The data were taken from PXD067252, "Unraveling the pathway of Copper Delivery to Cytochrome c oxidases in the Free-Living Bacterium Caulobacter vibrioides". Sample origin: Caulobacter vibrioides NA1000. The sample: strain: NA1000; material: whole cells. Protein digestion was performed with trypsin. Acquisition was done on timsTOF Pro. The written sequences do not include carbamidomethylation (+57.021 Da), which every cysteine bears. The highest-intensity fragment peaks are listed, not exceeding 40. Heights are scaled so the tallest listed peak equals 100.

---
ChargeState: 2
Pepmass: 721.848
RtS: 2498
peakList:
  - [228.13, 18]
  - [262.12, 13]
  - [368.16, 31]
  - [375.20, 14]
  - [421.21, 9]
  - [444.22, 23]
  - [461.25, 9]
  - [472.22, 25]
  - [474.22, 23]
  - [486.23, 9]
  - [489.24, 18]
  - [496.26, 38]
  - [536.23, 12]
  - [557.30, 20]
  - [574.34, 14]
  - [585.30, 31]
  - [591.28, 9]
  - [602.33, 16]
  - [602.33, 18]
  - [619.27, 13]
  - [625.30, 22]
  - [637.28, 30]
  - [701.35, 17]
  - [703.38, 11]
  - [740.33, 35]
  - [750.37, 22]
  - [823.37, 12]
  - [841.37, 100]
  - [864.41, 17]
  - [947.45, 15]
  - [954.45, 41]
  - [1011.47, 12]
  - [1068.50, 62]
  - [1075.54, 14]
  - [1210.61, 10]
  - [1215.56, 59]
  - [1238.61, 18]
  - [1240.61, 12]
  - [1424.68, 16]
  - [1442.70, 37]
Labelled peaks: 368.16 = y2 +YW; 496.26 = y3 +K; 625.30 = y4 +E; 740.33 = y5 +D; 841.37 = y6 +T; 954.45 = y7 +L; 1068.50 = y8 +N; 1215.56 = y9 +F; 228.13 = b3 +AGV; 375.20 = b4 +F; 489.24 = b5 +N; 602.33 = b6 +L; 703.38 = b7 +T; 947.45 = b9 +DE; 1075.54 = b10 +K; 1238.61 = b11 +Y; 823.37 = y6-H2O; 472.22 = b5-NH3; 585.30 = b6-NH3; 461.25 = a5; 574.34 = a6; 1210.61 = a11; 1442.70 = precursor; 262.12 = internal-FN; 421.21 = internal-EKY; 474.22 = internal-TDEK; 536.23 = internal-DEKY
Top candidate: AGVFNLTDEKYW
Probability: 99%
Mods: none
Formula: C68H95N15O20
Theoretical neutral mass: 1441.6878 Da
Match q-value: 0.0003
Protein: TonB-dependent outer membrane channel HutA (hutA, A0A0H3CA06)
Residues the ladder does not order: A1-V3